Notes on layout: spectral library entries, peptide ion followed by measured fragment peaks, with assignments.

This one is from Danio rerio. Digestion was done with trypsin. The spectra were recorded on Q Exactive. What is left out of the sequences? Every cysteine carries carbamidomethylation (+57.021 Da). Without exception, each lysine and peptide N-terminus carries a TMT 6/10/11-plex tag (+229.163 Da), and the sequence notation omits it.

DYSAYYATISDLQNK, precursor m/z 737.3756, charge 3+
136.076 | 1000 <Imm-Y>
187.144 | 62
230.171 | 481 <cleaved tag>
345.198 | 67 <b1>
376.277 | 301 <y1>
490.320 | 276 <y2>
508.261 | 55 <b2>
595.293 | 221 <b3>
601.352 | 80 <y3-17>
618.377 | 206 <y3>
638.335 | 67 <a4>
666.329 | 617 <b4>
731.460 | 78 <y4>
801.397 | 215 <a5>
829.392 | 795 <b5>
846.493 | 61 <y5>
933.522 | 90 <y6>
964.460 | 91 <a6>
992.452 | 171 <b6>
993.456 | 206 <b6 13C>
1146.530 | 75 <b8-18>
Est. probability: 0.90

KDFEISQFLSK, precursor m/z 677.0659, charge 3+
106.259 | 101
110.072 | 152
120.081 | 131 <Imm-F>
150.060 | 112
175.157 | 116
230.171 | 1000 <cleaved tag>
351.731 | 514 <b2(2+)>
376.276 | 431 <y1>
463.308 | 601 <y2>
475.788 | 336
489.787 | 405 <b4(2+)>
490.281 | 133
546.331 | 177 <b5(2+)>
576.391 | 538 <y3>
654.378 | 119
702.456 | 148 <b2>
723.460 | 161 <y4>
727.908 | 126
978.568 | 364 <b4>
Est. probability: 0.99

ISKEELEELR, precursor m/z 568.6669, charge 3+
101.072 | 76
102.056 | 69 <Imm-E>
110.072 | 502
120.081 | 384
136.076 | 261
156.114 | 61
175.119 | 501 <y1>
186.153 | 60
230.170 | 1000 <cleaved tag>
248.181 | 247
288.203 | 386 <y2>
343.255 | 73 <b1>
359.212 | 69
376.276 | 628
377.239 | 74
388.240 | 184
417.245 | 65 <y3>
458.796 | 82 <b4(2+)>
489.360 | 196
501.322 | 189
523.318 | 115 <b5(2+)>
562.321 | 92
579.861 | 86 <b6(2+)>
601.822 | 91
616.808 | 68
626.419 | 69
629.383 | 276
644.878 | 67
690.380 | 87
728.453 | 83
774.438 | 106
788.405 | 74 <y6>
1393.760 | 183
Est. probability: 0.98